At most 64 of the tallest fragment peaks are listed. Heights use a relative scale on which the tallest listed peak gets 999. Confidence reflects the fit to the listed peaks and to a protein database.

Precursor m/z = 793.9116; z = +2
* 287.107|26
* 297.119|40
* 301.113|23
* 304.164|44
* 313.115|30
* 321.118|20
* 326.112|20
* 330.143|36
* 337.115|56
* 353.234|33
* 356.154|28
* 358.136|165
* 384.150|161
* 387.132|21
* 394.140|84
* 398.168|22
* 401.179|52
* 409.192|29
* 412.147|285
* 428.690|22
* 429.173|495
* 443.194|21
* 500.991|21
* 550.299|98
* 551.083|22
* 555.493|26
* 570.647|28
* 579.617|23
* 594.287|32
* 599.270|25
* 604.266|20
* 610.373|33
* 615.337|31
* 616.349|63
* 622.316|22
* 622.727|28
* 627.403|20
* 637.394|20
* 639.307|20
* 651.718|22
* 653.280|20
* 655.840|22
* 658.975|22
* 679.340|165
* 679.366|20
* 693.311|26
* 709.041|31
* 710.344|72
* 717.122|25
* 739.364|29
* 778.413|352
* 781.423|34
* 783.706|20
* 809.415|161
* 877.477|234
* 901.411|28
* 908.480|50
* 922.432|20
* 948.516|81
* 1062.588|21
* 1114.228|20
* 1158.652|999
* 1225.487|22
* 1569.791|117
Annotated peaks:
- y2, 304.16
- y4, 550.30
- y5, 679.34
- y6, 778.41
- y7, 877.48
- y8, 948.52
- y10, 1158.65
- b4, 358.14
- b5, 429.17
- b7, 639.31
- b8, 710.34
- b9, 809.42
- b10, 908.48
- b5-NH3, 412.15
- a4, 330.14
- a5, 401.18
- a9, 781.42
- int(DNA), 301.11
- int(DNAP), 398.17
Putative peptide: AGDNAPLAVVEFVER
Match confidence: confident, 99%
Other possibilities: none close
Modifications: none
Molecular formula: C70H111N19O23
Calculated mass: 1585.8100 Da
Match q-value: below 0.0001
Order taken from the database: A1-N4, P6-L7, F12-V13, E14-R15

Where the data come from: The sample is from Brucella abortus. Sample conditions: material: cell lysate; extract: Strep-tag affinity pull-down of MpcA (MagStrep XT beads). Protein digestion was performed with trypsin. Measurements were performed with timsTOF Pro as the instrument.